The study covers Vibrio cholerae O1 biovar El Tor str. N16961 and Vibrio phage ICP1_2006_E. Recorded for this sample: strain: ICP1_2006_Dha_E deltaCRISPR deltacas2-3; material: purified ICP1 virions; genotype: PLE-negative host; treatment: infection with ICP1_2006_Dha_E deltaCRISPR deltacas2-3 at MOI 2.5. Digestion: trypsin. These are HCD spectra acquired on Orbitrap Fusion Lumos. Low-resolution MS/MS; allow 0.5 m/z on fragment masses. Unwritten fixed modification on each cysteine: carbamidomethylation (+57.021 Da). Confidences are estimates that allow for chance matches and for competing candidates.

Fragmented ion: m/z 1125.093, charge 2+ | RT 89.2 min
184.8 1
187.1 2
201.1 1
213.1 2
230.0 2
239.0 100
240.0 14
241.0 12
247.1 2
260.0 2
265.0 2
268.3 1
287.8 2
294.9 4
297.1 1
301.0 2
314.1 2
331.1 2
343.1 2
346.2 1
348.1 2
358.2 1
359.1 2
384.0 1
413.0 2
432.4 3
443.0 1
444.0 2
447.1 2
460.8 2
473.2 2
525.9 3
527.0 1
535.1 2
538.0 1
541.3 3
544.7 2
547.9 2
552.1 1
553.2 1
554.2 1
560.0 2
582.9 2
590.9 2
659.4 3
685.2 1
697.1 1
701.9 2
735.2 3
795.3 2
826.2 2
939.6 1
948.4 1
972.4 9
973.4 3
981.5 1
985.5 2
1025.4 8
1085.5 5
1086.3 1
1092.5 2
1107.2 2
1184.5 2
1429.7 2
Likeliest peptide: VTYTLNDEEVIPSQ(deam)VQTAIK, probability 0.75; or VTYTLNDEEVIPSQVQ(deam)TAIK, probability 0.10
Positional isomers that this scan does not fully resolve.
Marked peaks under the best match:
184.8 1 unknown
187.1 2 unknown
201.1 1 unknown
213.1 2 unknown
230.0 2 unknown
239.0 100 unknown
240.0 14 unknown
241.0 12 unknown
247.1 2 unknown
260.0 2 unknown
265.0 2 unknown
268.3 1 unknown
287.8 2 unknown
294.9 4 unknown
297.1 1 unknown
301.0 2 unknown
314.1 2 unknown
331.1 2 y3+
343.1 2 unknown
346.2 1 unknown
348.1 2 unknown
358.2 1 unknown
359.1 2 unknown
384.0 1 unknown
413.0 2 unknown
432.4 3 unknown
443.0 1 unknown
444.0 2 unknown
447.1 2 unknown
460.8 2 unknown
473.2 2 unknown
525.9 3 unknown
527.0 1 unknown
535.1 2 unknown
538.0 1 unknown
541.3 3 unknown
544.7 2 unknown
547.9 2 unknown
552.1 1 unknown
553.2 1 unknown
554.2 1 unknown
560.0 2 unknown
582.9 2 unknown
590.9 2 unknown
659.4 3 y6+
685.2 1 unknown
697.1 1 unknown
701.9 2 unknown
735.2 3 unknown
795.3 2 unknown
826.2 2 unknown
939.6 1 unknown
948.4 1 unknown
972.4 9 y9+
973.4 3 y9+ iso1
981.5 1 unknown
985.5 2 unknown
1025.4 8 y18++
1085.5 5 y10+
1086.3 1 y10+ iso1
1092.5 2 unknown
1107.2 2 unknown
1184.5 2 unknown
1429.7 2 unknown